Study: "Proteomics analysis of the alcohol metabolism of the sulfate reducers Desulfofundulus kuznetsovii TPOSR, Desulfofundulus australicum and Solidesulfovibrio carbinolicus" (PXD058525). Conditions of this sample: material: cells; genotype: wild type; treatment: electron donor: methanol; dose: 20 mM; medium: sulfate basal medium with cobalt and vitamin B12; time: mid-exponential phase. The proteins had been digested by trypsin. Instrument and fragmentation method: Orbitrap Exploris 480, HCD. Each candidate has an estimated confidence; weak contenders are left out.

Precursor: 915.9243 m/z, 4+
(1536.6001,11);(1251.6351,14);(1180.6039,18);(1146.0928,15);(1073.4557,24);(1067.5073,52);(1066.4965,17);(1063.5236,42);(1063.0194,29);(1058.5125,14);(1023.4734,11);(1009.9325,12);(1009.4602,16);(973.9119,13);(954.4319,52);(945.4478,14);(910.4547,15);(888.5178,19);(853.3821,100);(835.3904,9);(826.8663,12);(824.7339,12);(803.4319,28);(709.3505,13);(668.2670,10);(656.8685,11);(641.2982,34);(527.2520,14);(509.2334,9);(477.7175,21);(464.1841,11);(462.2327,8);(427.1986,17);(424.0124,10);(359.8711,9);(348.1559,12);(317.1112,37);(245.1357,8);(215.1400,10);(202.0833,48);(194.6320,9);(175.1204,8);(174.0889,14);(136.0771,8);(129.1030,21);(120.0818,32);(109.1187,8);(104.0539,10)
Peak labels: immonium M (104.0539), immonium F (120.0818), a2 (174.0889), b2 (202.0833), LT internal (215.1400), b3 (317.1112), AFE internal (348.1559), y9++ (427.1986), b4 (464.1841), y10++ (477.7175), y5 (527.2520), y7 (641.2982), y9 (853.3821), y10 (954.4319), y21++ (1063.0194), y21++ iso1 (1063.5236), y31+++ (1066.4965), y11 (1067.5073), y12 (1180.6039), y13 (1251.6351), b14 (1536.6001)
First choice: NSDFPGEEHSFSMAPEAQTAFEALLTPDGGAKDGH
Match probability: 90%
PTMs: none
Molecular formula: C158H230N42O57S
Calculated mass: 3659.6111 Da
Precursor mass error: +15.6 ppm
Explained intensity: 63%
Backbone bonds with an ion: 11 of 34
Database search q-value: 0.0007
Neutral mass: 3659.668 Da